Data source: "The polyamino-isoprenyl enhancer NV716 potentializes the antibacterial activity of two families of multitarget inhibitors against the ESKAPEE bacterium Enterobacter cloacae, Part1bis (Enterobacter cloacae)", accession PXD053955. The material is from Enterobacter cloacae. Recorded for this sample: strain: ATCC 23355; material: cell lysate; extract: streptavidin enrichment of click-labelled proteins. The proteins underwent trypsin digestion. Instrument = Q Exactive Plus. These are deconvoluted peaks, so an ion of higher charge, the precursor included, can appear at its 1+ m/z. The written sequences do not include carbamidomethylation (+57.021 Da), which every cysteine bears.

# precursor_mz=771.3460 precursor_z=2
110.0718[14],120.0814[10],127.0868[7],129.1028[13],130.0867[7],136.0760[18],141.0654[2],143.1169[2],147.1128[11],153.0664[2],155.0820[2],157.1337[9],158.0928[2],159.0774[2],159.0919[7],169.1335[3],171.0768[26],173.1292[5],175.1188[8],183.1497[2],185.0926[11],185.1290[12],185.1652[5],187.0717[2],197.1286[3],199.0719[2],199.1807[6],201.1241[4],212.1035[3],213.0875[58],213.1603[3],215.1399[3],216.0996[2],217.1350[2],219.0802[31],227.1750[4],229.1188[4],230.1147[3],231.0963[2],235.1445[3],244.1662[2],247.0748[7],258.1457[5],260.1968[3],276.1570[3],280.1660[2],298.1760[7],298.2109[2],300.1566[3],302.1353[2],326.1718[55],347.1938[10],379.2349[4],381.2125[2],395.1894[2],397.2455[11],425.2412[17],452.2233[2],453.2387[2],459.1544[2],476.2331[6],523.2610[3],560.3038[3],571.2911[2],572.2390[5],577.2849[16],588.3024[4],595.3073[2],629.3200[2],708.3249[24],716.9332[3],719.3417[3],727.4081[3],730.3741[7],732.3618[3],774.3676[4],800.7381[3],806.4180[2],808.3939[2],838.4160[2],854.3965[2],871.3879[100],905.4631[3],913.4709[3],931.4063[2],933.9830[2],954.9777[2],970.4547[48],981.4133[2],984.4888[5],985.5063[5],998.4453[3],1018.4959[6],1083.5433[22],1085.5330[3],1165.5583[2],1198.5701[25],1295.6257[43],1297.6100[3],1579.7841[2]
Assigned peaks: 129.10 (y1-H2O+), 130.09 (y1-NH3+), 136.08 (Imm-Y), 147.11 (y1+), 185.09 (int PD-CO), 185.17 (int LV-CO), 201.12 (int DL-CO), 213.09 (int PD), 213.16 (int LV), 219.08 (a2+), 229.12 (int DL), 231.10 (int TE), 247.07 (b2+), 258.15 (y2-H2O+), 276.16 (y2+), 302.14 (int TEA), 326.17 (int PDL), 347.19 (y3+), 425.24 (int PDLV), 459.15 (b4+), 476.23 (y4+), 572.24 (b5+), 577.28 (y5+), 588.30 (int PDLVY), 708.32 (y6+), 719.34 (int PDLVYM), 871.39 (y7+), 970.45 (y8+), 1083.54 (y9+), 1198.57 (y10+), 1295.63 (y11+)
Best candidate: DMPDLVYMTEAEK
Est. probability: 99%
Runners-up: none
Molecular formula: C66H104N14O24S2
Error: -1.0 ppm
Explained intensity: 67%
Bond coverage: 11 of 12
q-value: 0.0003
Source protein: Protein translocase subunit SecA (secA, A0A6S5JML9)
Residues: 422-434
Order not shown by the fragments: D1-M2